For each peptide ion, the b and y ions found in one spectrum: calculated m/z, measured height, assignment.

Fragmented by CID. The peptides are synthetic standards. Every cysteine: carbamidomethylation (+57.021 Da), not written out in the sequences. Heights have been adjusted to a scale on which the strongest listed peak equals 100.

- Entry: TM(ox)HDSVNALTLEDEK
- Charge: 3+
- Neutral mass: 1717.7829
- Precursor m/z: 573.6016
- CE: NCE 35
Peak m/z,I(rel),Ion
249.090,1.0,b2+
276.155,12.0,y2+
344.142,3.0,b6++
367.682,10.0,y6++
391.182,7.0,y3+
401.163,8.0,b7++
424.224,8.0,y7++
436.682,32.0,b8++
459.743,3.0,y8++
493.224,68.0,b9++
501.176,1.0,b4+
516.764,15.0,y9++
520.225,26.0,y4+
543.748,36.0,b10++
588.208,2.0,b5+
600.290,9.0,b11++
633.309,40.0,y5+
664.811,6.0,b12++
687.277,13.0,b6+
722.325,6.0,b13++
734.357,100.0,y6+
735.857,27.0,y13++
786.846,5.0,b14++
801.320,5.0,b7+
847.441,20.0,y7+
872.357,15.0,b8+
918.478,5.0,y8+
985.441,4.0,b9+
1032.521,4.0,y9+

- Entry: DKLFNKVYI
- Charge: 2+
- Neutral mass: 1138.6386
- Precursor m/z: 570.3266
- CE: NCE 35
Peak m/z,I(rel),Ion
244.129,13.0,b2+
252.644,1.0,b4++
295.165,40.0,y2+
357.213,26.0,b3+
394.234,2.0,y3+
423.248,5.0,b7++
448.766,3.0,y7++
504.282,22.0,b4+
504.779,100.0,b8++
512.813,40.0,y8++
522.329,6.0,y4+
618.325,6.0,b5+
636.372,17.0,y5+
746.420,12.0,b6+
783.440,42.0,y6+
845.488,49.0,b7+
896.524,38.0,y7+
1008.551,11.0,b8+

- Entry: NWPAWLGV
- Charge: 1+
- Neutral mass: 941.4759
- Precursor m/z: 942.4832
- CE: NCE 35
Peak m/z,I(rel),Ion
469.219,4.0,b4+
474.271,4.0,y4+
642.361,100.0,y6+
655.299,23.0,b5+
768.383,69.0,b6+
825.404,43.0,b7+
828.440,5.0,y7+

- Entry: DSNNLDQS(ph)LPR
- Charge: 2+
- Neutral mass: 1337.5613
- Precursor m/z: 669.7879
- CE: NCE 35
Peak m/z,I(rel),Ion
272.172,96.0,y2+
317.109,4.0,b3+
340.660,3.0,y5++
385.256,27.0,y3+
398.173,1.0,y6++
431.152,19.0,b4+
454.716,13.0,y7++
511.737,7.0,y8++
544.236,61.0,b5+
552.254,48.0,y4+
568.758,27.0,y9++
612.274,100.0,y10++
659.263,13.0,b6+
680.313,10.0,y5+
787.322,14.0,b7+
795.340,89.0,y6+
908.424,25.0,y7+
954.320,33.0,b8+
1022.467,13.0,y8+
1067.404,8.0,b9+
1164.457,1.0,b10+

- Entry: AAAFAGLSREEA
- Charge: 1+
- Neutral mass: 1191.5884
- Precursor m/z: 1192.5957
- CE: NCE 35
Peak m/z,I(rel),Ion
432.224,2.0,b5+
489.246,4.0,b6+
504.241,2.0,y4+
591.273,2.0,y5+
602.330,5.0,b7+
689.362,5.0,b8+
704.357,3.0,y6+
761.379,8.0,y7+
832.416,6.0,y8+
845.463,23.0,b9+
974.505,23.0,b10+
979.484,7.0,y9+
1050.521,9.0,y10+
1103.548,88.0,b11+
1121.559,100.0,y11+

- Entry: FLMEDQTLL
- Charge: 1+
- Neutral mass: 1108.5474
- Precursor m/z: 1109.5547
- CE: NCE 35
Peak m/z,I(rel),Ion
474.292,3.0,y4+
521.243,2.0,b4+
589.319,1.0,y5+
636.270,7.0,b5+
718.362,8.0,y6+
764.328,14.0,b6+
849.402,9.0,y7+
865.376,29.0,b7+
978.460,100.0,b8+

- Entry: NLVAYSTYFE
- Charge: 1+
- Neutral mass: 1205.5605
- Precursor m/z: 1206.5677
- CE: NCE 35
Peak m/z,I(rel),Ion
398.240,3.3,b4+
458.192,2.2,y3+
559.240,2.2,y4+
561.303,20.7,b5+
646.272,5.4,y5+
648.335,8.7,b6+
749.383,14.1,b7+
809.335,21.7,y6+
880.372,28.3,y7+
912.446,100.0,b8+
979.441,10.9,y8+
1059.515,100.0,b9+
1092.525,3.3,y9+

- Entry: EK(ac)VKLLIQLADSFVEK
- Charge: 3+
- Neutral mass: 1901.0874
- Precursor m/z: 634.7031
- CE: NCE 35
Peak m/z,I(rel),Ion
276.155,11.0,y2+
300.155,5.0,b2+
305.166,2.0,y5++
375.224,9.0,y3+
398.198,2.0,y7++
399.224,4.0,b3+
433.789,8.0,b7++
454.740,20.0,y8++
497.818,36.0,b8++
518.769,25.0,y9++
522.292,17.0,y4+
527.319,1.0,b4+
554.360,51.0,b9++
575.311,17.0,y10++
589.879,28.0,b10++
609.324,19.0,y5+
640.403,2.0,b5+
647.392,4.0,b11++
688.395,3.0,y12++
690.909,3.0,b12++
724.351,70.0,y6+
752.443,17.0,y13++
753.487,14.0,b6+
795.388,100.0,y7+
801.977,20.0,y14++
813.977,13.0,b14++
866.571,16.0,b7+
878.498,10.0,b15++
887.030,5.0,y15++
908.472,58.0,y8+
994.630,7.0,b8+
1036.531,10.0,y9+